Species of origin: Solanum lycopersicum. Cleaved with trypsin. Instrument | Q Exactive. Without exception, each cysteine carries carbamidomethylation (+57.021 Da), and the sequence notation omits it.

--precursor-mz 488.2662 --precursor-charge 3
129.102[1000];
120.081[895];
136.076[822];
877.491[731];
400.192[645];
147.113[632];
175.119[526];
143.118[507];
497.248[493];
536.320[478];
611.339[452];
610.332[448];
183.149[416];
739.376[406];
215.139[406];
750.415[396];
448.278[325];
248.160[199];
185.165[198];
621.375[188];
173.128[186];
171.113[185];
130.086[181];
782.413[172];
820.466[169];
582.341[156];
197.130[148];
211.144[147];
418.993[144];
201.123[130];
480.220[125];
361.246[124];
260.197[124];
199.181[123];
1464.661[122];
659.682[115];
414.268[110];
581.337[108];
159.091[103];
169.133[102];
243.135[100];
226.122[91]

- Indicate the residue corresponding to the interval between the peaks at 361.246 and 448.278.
  Gap of 87.032 observed, consistent with residue mass 87.032 for serine (S).

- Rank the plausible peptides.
  NREPLELYSLTK
Conf.: very high, 99%

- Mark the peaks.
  {"y(1)-H2O": 129.102, "y(1)-NH3": 130.086, "Y immonium": 136.076, "y(1)": 147.113, "y(2)": 248.160, "y(3)": 361.246, "b(3)": 400.192, "y(4)": 448.278, "b(4)-NH3": 480.220, "b(4)": 497.248, "a(5)": 582.341, "b(5)": 610.332, "y(5)": 611.339, "b(6)": 739.376}

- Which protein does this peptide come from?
  Beta-galactosidase (A0A3Q7EW07), residues 2219 to 2230 (other genes whose proteins hold it: 1).

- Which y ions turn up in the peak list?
  y1, y2, y3, y4 and y5.

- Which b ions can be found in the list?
  b3, b4, b5 and b6.